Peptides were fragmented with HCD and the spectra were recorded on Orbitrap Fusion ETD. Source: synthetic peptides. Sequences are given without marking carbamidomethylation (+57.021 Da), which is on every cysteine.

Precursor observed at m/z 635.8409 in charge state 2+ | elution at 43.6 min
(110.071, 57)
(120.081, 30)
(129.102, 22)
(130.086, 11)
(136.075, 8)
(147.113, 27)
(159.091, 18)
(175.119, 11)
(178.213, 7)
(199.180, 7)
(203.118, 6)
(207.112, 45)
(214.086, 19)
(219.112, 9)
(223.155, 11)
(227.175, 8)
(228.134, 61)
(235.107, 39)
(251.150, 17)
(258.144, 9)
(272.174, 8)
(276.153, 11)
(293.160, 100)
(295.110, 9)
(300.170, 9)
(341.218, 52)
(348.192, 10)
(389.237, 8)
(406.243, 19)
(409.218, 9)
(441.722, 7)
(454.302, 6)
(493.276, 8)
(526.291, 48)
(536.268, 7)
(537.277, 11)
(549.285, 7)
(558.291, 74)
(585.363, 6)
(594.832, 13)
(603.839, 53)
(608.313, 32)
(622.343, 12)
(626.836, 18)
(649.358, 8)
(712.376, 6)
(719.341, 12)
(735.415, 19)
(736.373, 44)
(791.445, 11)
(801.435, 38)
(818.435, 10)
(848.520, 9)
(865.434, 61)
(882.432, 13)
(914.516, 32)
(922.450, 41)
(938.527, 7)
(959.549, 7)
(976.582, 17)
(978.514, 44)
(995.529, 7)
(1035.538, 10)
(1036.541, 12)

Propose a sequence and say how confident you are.
[Acetyl]-IHLSELM[Oxidation]LEK
ID confidence: strong

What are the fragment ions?
147.113 y1; 276.153 y2; 389.237 y3; 536.268 y4; 649.358 y5; 865.434 y7; 978.514 y8; 558.291 y9²⁺; 293.160 b2; 406.243 b3; 493.276 b4; 882.432 b7; 441.722 b7²⁺; 995.529 b8; 129.102 y1-H2O; 130.086 y1-NH3; 258.144 y2-H2O; 585.363 y5-CH4SO; 801.435 y7-CH4SO; 914.516 y8-CH4SO; 526.291 y9-CH4SO²⁺; 549.285 y9-H2O²⁺; 818.435 b7-CH4SO; 603.839 prec-CH4SO²⁺; 626.836 prec-H2O²⁺; 110.071 Imm-H

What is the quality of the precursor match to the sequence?
Calc. m/z 635.8392, error +2.7 ppm.

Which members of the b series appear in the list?
b2, b3, b4, b7 and b8.